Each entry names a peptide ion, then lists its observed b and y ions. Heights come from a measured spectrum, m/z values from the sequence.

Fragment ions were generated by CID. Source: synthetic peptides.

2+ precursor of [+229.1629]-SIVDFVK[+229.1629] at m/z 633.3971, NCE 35
317.202	220	b1
376.276	370	y1
430.286	270	b2
475.344	150	y2
529.355	250	b3
622.413	929	y3
644.382	999	b4
737.440	300	y4
791.450	170	b5
836.508	300	y5
890.518	190	b6
949.592	130	y6

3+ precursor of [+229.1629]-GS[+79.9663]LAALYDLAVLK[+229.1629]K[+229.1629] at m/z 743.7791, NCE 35
287.192	70	b1
367.270	50	y2^2+
376.276	220	y1
423.812	160	y3^2+
454.190	70	b2
473.347	170	y4^2+
508.865	90	y5^2+
565.407	859	y6^2+
567.274	40	b3
622.921	100	y7^2+
638.311	140	b4
704.452	150	y8^2+
709.348	180	b5
733.534	170	y2
760.994	230	y9^2+
796.513	450	y10^2+
822.432	170	b6
832.032	549	y11^2+
846.618	340	y3
888.574	999	y12^2+
927.531	180	b13^2+
945.686	220	y4
972.073	30	y13^2+
985.496	40	b7
1016.723	120	y5
1100.523	260	b8
1129.807	30	y6
1213.607	20	b9
1244.834	40	y7
1284.644	30	b10
1383.712	20	b11
1407.898	20	y8

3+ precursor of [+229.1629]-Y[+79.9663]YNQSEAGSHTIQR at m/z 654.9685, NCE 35
208.634	20	y3^2+
259.158	30	y4^2+
303.178	130	y2
327.688	270	y5^2+
371.204	140	y6^2+
399.714	360	y7^2+
416.262	230	y3
435.233	649	y8^2+
473.200	320	b1
499.754	170	y9^2+
517.309	669	y4
543.270	430	y10^2+
607.300	539	y11^2+
636.263	729	b2
664.321	10	y12^2+
723.798	200	b10^2+
741.400	270	y6
745.853	70	y13^2+
750.306	519	b3
774.322	130	b11^2+
798.422	999	y7
830.864	60	b12^2+
869.459	669	y8
878.365	599	b4
894.893	260	b13^2+
965.397	100	b5
998.501	250	y9
1085.533	140	y10
1094.439	250	b6
1165.476	110	b7
1222.498	70	b8

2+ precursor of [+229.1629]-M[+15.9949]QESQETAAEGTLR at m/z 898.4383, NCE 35
288.203	31	y2
377.206	154	b1
389.251	31	y3
446.272	999	y4
505.264	77	b2
575.315	200	y5
581.789	15	y11^2+
634.307	338	b3
646.352	292	y6
717.389	261	y7
721.339	92	b4
818.437	753	y8
849.397	215	b5
947.479	200	y9
978.440	369	b6
1075.538	169	y10
1079.488	215	b7
1150.525	230	b8
1162.570	860	y11
1221.562	169	b9
1291.612	246	y12
1350.604	692	b10
1407.626	46	b11
1419.671	384	y13
1508.674	92	b12
1621.758	200	b13

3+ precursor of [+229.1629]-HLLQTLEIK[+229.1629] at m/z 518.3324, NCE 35
297.202	10	b3^2+
361.232	200	b4^2+
366.247	30	y4^2+
367.229	10	b1
376.276	599	y1
411.755	450	b5^2+
416.771	40	y5^2+
468.297	190	b6^2+
480.313	90	b2
489.360	659	y2
532.819	999	b7^2+
589.361	500	b8^2+
593.397	140	b3
618.402	829	y3
721.456	100	b4
731.486	90	y4
822.503	50	b5
832.534	50	y5
935.588	30	b6
1064.630	20	b7

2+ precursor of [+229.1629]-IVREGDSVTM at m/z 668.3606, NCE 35
251.106	70	y2
343.254	50	b1
350.174	10	y3
392.748	30	b5^2+
442.323	50	b2
447.703	10	y8^2+
450.261	999	b6^2+
493.777	150	b7^2+
543.311	170	b8^2+
552.233	20	y5
593.835	460	b9^2+
598.424	20	b3
609.255	20	y6
727.466	20	b4
784.488	10	b5
894.399	60	y8
899.515	40	b6
986.547	30	b7
993.467	110	y9
1085.615	110	b8
1186.663	10	b9

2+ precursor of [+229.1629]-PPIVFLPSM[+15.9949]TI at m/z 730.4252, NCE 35
537.360	80	b3
564.270	659	y5
636.428	120	b4
677.354	170	y6
783.497	190	b5
824.422	100	y7
896.581	999	b6
923.491	80	y8
1080.666	20	b8
1227.701	30	b9

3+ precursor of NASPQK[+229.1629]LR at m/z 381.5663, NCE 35
175.119	100	y1
186.087	170	b2
273.119	60	b3
288.203	30	y2
323.234	30	y3^2+
370.172	470	b4
387.263	10	y4^2+
428.248	20	b6^2+
435.790	719	y5^2+
479.306	999	y6^2+
484.790	70	b7^2+
514.824	60	y7^2+